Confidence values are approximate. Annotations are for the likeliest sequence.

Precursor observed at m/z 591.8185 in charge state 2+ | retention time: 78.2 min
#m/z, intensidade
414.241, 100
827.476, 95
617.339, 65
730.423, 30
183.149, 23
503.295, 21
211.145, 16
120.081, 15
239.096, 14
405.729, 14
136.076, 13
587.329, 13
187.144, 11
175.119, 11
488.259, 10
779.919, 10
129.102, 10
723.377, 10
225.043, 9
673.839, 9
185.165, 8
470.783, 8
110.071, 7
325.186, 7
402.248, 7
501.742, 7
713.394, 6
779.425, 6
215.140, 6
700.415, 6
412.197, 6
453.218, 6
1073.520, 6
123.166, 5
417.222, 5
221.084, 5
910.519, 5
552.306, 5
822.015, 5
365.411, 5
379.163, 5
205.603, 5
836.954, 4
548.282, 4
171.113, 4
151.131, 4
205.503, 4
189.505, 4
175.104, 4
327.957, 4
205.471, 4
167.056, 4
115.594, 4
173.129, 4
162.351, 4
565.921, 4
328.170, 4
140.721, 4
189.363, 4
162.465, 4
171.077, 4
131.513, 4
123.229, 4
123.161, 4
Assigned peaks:
175.119 → y1
402.248 → y3
503.295 → y4
617.339 → y5
730.423 → y6
827.476 → y7
414.241 → y7(2+)
470.783 → y8(2+)
453.218 → b4
713.394 → y6-17
405.729 → y7-17(2+)
328.170 → a3
183.149 → internal LP-28
211.145 → internal LP
325.186 → internal PLN
Leading candidate: (-17.03)-QMLPLNTNIR, 0.99
Mods: cyclisation to pyroglutamate on the N-terminus | Calculated monoisotopic mass: 1181.6227 Da | Explained intensity: 57% | Backbone bonds with an ion: 7 of 9 | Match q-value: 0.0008 | Protein's organism: Homo sapiens | Residues the ladder does not order: Q1-M2, N8-I9

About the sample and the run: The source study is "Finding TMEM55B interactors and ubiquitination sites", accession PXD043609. Species sampled: Homo sapiens. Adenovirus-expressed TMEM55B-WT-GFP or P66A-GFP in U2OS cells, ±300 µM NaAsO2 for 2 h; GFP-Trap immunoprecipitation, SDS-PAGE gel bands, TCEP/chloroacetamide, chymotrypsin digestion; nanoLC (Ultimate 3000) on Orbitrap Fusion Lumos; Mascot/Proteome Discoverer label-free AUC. Conditions of this sample: strain: U2OS; material: cells; genotype: overexpression of TMEM55B-GFP; extract: GFP immunoprecipitation, gel bands. The peptide ions were fragmented by HCD; the mass spectrometer was Orbitrap Fusion Lumos.